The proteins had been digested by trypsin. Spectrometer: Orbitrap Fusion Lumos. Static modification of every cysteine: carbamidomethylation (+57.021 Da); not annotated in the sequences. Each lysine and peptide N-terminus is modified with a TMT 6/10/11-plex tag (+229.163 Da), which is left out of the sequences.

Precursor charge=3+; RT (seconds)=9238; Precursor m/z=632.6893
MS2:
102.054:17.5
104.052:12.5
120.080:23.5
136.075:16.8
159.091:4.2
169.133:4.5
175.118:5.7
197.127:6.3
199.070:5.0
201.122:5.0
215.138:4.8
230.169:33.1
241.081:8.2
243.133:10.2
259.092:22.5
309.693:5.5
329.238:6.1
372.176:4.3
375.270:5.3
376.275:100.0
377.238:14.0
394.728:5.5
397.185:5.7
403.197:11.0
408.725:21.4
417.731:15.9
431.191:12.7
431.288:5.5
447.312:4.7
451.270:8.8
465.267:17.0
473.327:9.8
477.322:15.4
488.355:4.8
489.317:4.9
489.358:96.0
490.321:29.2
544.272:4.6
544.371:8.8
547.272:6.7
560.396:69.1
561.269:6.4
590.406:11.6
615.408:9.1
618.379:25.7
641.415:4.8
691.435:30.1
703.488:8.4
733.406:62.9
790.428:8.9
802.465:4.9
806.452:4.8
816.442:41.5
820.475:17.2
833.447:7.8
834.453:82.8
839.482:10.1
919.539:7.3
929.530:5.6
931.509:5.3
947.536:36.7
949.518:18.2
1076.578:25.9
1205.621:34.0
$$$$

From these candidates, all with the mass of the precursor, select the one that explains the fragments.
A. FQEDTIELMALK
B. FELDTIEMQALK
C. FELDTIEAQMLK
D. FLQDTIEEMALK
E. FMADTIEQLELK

Best fit: D
b and y ions matched in the spectrum: 6 for A, 4 for B, 3 for C, 14 for D and 3 for E.

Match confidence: confident
Matched peaks: 102.05 -> imm(E), 104.05 -> imm(M), 120.08 -> imm(F), 197.13 -> internal TI-H2O, 215.14 -> internal TI, 230.17 -> tag ion, 241.08 -> internal EE-H2O, 243.13 -> internal IE, 259.09 -> internal EE, 372.18 -> internal IEE, 376.28 -> y1, 377.24 -> b1, 489.36 -> y2, 490.32 -> b2, 560.40 -> y3, 618.38 -> b3, 691.44 -> y4, 733.41 -> b4, 802.47 -> y5-H2O, 816.44 -> b5-H2O, 820.48 -> y5, 834.45 -> b5, 919.54 -> a6, 929.53 -> b6-H2O, 931.51 -> y6-H2O, 947.54 -> b6, 949.52 -> y6, 1076.58 -> b7, 1205.62 -> b8